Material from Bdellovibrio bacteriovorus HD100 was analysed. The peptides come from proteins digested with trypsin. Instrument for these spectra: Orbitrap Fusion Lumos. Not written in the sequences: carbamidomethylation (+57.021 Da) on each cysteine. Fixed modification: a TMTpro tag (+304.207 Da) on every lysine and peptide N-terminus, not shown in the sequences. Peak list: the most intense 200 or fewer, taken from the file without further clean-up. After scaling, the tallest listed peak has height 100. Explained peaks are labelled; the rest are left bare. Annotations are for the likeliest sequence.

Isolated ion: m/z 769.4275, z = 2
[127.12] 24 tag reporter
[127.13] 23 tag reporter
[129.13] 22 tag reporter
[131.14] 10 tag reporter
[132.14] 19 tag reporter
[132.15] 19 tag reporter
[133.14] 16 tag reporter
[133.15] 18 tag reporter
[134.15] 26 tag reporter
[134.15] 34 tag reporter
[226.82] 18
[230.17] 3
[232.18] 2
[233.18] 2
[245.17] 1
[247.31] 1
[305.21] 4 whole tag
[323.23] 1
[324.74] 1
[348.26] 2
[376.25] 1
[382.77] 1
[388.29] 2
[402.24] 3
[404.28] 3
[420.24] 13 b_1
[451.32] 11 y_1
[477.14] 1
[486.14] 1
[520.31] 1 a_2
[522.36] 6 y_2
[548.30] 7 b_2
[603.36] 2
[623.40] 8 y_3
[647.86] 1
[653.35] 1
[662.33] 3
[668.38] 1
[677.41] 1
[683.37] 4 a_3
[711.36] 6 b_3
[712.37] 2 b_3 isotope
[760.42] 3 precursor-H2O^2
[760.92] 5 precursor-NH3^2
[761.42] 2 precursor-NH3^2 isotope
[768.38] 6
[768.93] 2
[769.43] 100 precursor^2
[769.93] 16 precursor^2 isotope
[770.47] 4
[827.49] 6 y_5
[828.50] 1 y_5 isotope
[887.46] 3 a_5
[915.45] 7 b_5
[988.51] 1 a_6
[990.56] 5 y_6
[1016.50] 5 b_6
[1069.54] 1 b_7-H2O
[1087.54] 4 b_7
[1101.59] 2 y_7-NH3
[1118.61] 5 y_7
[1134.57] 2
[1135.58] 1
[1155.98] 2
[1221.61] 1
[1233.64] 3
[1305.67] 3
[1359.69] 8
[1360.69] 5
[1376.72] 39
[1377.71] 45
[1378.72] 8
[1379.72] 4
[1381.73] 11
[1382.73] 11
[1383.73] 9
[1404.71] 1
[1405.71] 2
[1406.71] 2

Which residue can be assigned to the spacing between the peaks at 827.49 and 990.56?
The difference is 163.07, which corresponds to tyrosine (Y), residue mass 163.06.

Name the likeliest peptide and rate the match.
DQYGFTAK (confidence 99%)